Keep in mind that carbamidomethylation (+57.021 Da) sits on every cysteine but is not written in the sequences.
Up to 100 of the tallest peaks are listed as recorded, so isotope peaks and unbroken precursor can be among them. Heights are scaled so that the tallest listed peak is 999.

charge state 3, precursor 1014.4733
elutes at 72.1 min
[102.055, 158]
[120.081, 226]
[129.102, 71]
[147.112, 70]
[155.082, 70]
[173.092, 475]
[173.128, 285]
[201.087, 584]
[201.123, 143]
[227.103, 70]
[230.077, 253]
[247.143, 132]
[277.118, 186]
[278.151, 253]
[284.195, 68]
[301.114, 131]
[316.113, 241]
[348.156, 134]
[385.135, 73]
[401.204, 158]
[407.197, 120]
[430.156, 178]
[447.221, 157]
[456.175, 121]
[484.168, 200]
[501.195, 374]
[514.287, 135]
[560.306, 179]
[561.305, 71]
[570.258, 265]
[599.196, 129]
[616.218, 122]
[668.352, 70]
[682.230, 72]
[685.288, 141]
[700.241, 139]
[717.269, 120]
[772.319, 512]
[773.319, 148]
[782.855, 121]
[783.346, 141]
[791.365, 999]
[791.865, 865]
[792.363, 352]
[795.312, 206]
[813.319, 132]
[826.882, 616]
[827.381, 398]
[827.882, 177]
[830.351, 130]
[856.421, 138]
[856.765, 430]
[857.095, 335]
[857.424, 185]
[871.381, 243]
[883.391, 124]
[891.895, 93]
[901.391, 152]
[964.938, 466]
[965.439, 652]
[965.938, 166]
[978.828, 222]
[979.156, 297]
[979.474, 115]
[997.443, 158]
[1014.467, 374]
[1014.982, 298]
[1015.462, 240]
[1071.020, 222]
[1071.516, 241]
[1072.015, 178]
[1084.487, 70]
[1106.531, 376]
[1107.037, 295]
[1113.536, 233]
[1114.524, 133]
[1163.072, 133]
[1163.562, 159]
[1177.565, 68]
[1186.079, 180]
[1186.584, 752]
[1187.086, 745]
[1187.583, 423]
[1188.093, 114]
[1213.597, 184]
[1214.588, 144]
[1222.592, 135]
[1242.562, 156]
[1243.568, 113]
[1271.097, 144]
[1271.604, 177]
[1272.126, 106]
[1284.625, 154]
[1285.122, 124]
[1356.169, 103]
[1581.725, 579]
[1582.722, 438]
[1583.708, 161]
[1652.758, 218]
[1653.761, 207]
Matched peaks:
  1581.725 y13
  791.365 y13^2
  1652.758 y14 +A
  826.882 y14^2
  964.938 y16^2 +FE
  1071.020 y18^2 +LV
  1106.531 y19^2 +A
  1163.072 y20^2 +L
  1213.597 y21^2 +T
  1271.097 y22^2 +D
  201.087 b2 +AE
  316.113 b3 +D
  430.156 b4 +N
  501.195 b5 +A
  616.218 b6 +D
  717.269 b7 +T
  830.351 b8 +L
  901.391 b9 +A
  1113.536 b11 +LV
  782.855 y13-17^2
  484.168 b5-17
  599.196 b6-17
  700.241 b7-17
  813.319 b8-17
  883.391 b9-18
  997.443 b10-17
  173.092 a2
  230.077 int(DN)
  247.143 int(VF)
  277.118 int(FE)
  284.195 int(ALV)
  301.114 int(DNA)
  348.156 int(FEA)
  401.204 int(ADTL)
  447.221 int(VFEA)
  102.055 imm(E)
  120.081 imm(F)
  791.865 y13^2 iso1
  792.363 y13^2 iso2
  827.381 y14^2 iso1
  827.882 y14^2 iso2
  965.439 y16^2 iso1
  965.938 y16^2 iso2
  1071.516 y18^2 iso1
  1072.015 y18^2 iso2
  1107.037 y19^2 iso1
  1271.604 y22^2 iso1
  1582.722 y13 iso1
  1653.761 y14 iso1
Rank 1: AEDNADTLALVFEAPN(+0.98)QEKVSDYEMKL
Match probability: 60%
Not ruled out: AEDNADTLALVFEAPNQ(+0.98)EKVSDYEMKL (30%)
The site of the modification is ambiguous.
Organism: Homo sapiens

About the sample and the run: The sample is from Homo sapiens. The sample: extract: K-GG peptide immunoprecipitation; dose: 15 mg protein input. Fragmentation | HCD.